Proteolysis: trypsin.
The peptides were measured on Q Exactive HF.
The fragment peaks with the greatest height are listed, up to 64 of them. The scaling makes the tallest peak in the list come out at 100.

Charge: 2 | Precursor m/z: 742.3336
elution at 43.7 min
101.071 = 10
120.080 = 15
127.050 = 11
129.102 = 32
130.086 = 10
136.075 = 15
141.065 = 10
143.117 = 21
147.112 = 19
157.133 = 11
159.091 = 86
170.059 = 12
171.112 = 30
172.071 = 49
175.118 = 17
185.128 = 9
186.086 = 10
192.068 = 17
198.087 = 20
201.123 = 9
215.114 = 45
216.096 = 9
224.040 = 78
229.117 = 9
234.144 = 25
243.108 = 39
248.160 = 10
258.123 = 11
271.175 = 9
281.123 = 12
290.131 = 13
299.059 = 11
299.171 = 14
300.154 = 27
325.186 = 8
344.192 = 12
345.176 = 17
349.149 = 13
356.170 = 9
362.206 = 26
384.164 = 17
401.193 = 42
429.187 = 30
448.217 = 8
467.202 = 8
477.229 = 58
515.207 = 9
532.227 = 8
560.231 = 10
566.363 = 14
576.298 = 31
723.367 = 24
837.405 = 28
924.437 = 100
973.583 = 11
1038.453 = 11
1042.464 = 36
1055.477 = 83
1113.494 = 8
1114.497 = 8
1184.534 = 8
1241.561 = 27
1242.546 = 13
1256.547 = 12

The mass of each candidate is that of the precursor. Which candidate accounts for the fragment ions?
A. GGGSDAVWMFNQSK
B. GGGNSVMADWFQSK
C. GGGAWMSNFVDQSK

C
Per candidate, the matched b and y ions number 4 for A, 4 for B and 14 for C.

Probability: 0.99
Peak labels:
m/z 147.112: y1
m/z 234.144: y2
m/z 362.206: y3
m/z 477.229: y4
m/z 576.298: y5
m/z 723.367: y6
m/z 837.405: y7
m/z 924.437: y8
m/z 1055.477: y9
m/z 1241.561: y10
m/z 172.071: b3
m/z 243.108: b4
m/z 429.187: b5
m/z 560.231: b6
m/z 129.102: y1-H2O
m/z 130.086: y1-NH3
m/z 344.192: y3-H2O
m/z 345.176: y3-NH3
m/z 1038.453: y9-NH3
m/z 215.114: a4
m/z 401.193: a5
m/z 186.086: internal GGA
m/z 198.087: internal QS-H2O
m/z 216.096: internal QS
m/z 258.123: internal AW
m/z 349.149: internal SNF
m/z 448.217: internal SNFV
m/z 101.071: imm. Q
m/z 120.080: imm. F
m/z 159.091: imm. W